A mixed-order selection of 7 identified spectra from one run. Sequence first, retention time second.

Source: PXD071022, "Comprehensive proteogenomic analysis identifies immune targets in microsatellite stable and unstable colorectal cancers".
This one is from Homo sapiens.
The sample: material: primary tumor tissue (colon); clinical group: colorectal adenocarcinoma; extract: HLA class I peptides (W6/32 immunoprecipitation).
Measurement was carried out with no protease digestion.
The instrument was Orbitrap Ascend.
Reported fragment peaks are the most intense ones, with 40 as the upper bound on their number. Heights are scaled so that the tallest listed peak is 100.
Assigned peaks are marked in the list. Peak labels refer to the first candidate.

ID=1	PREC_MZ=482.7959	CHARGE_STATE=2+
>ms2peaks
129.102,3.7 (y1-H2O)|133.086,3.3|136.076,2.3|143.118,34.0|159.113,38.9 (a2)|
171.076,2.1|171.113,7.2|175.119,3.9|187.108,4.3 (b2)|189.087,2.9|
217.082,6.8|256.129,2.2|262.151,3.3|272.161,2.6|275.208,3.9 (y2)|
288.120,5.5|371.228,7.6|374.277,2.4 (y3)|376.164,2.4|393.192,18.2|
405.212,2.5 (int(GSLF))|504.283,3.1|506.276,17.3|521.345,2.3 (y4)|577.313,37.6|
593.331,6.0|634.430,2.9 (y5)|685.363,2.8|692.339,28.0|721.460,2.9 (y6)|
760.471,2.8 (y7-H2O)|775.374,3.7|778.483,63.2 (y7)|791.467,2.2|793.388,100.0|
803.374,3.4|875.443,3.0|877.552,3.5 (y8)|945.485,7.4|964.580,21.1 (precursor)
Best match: SVGSLFVKK
Confidence: 0.99
Another precursor seems to contribute: AVTDAIMSR, 2+, precursor 482.25. Ions: b2 171.11, y1 175.12, y2 262.15, b3 272.16, y3 393.19, y4 506.28, y5 577.31, y6 692.34, y7 793.39
Elution time: 48.2 minutes

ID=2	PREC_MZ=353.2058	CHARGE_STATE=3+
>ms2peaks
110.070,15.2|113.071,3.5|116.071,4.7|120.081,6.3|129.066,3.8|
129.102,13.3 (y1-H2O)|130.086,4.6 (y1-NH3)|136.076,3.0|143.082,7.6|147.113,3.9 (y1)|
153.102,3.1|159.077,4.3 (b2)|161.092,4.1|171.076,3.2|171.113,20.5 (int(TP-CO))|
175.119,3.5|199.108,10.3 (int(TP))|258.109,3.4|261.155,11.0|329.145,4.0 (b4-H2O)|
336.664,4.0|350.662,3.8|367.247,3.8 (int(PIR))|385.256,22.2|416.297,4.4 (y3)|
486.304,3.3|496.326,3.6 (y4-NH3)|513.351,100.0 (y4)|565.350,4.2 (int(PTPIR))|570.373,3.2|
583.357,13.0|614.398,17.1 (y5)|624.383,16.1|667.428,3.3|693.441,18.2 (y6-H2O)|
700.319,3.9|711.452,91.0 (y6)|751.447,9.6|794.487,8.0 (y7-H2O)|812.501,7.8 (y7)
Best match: ASSTPTPIRK
Confidence: 0.99
Elution time: 16.2 minutes

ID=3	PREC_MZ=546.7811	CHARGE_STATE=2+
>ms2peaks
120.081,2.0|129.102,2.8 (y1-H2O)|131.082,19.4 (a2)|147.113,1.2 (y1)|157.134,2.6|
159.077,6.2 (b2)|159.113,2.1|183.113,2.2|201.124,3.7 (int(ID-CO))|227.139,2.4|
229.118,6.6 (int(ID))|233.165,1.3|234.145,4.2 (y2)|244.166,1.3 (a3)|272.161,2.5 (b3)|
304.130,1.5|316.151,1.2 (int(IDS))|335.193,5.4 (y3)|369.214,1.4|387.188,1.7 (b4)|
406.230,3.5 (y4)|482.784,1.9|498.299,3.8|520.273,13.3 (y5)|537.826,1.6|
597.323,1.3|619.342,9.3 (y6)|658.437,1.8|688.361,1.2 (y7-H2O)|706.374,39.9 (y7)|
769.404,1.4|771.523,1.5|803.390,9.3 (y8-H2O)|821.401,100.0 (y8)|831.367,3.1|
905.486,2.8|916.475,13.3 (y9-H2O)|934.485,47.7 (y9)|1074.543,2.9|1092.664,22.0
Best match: SAIDSVNATSK
Confidence: 0.99
Elution time: 28.5 minutes

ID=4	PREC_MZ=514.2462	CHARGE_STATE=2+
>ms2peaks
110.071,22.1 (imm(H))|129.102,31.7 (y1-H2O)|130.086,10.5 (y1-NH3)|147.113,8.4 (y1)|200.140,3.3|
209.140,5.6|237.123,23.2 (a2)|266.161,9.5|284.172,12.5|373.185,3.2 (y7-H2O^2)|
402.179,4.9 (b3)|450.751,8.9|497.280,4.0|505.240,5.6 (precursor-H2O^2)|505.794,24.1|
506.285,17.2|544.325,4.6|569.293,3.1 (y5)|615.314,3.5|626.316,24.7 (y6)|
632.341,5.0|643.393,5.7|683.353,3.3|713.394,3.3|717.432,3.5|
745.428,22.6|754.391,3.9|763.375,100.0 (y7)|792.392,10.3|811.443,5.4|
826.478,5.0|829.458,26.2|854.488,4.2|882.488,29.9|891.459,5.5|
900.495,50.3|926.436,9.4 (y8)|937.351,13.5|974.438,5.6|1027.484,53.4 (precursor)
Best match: TYHGSFSTK
Confidence: 0.99
Elution time: 25.5 minutes

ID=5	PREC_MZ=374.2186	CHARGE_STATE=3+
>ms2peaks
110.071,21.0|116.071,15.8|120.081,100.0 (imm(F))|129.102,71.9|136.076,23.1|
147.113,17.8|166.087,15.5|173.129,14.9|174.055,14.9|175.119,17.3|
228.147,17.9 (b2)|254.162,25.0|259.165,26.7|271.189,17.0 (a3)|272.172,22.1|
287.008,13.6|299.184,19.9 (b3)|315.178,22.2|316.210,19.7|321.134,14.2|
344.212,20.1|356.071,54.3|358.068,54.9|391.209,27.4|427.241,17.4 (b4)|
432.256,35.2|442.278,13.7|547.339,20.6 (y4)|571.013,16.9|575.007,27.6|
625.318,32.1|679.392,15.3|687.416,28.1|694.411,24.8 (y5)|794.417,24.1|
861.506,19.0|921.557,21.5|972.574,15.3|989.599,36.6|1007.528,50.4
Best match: RAAQFLRKM
Confidence: 0.99
Elution time: 38.0 minutes

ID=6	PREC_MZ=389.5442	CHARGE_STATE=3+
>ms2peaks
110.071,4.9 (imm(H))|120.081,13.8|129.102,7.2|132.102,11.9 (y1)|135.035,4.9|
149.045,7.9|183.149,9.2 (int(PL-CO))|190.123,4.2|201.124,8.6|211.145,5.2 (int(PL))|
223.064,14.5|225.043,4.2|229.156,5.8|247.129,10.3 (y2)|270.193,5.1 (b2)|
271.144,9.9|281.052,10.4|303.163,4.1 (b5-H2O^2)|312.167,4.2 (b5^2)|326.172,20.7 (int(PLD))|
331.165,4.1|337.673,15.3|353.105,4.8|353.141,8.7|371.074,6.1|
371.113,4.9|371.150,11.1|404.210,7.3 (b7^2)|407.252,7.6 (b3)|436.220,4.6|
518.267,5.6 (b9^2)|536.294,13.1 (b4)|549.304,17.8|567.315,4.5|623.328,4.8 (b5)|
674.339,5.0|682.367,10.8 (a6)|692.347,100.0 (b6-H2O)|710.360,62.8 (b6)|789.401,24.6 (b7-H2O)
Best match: RIHESSPLDL
Confidence: 0.99
Elution time: 58.8 minutes

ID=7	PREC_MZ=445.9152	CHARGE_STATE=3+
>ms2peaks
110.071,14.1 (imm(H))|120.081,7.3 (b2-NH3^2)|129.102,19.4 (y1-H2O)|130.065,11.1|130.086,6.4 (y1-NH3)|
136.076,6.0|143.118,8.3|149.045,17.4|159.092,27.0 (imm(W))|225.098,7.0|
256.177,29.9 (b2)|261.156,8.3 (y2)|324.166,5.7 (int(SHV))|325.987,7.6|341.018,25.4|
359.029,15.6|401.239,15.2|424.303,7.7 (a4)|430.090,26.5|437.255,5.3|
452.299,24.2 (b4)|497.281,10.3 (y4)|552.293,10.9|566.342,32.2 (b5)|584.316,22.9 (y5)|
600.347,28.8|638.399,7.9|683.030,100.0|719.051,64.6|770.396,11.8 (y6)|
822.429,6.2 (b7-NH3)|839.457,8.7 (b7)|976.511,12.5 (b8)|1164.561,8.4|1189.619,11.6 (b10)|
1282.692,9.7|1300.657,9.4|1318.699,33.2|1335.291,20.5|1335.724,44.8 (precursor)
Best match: RVPVNWSHVNK
Confidence: 0.99
Elution time: 38.9 minutes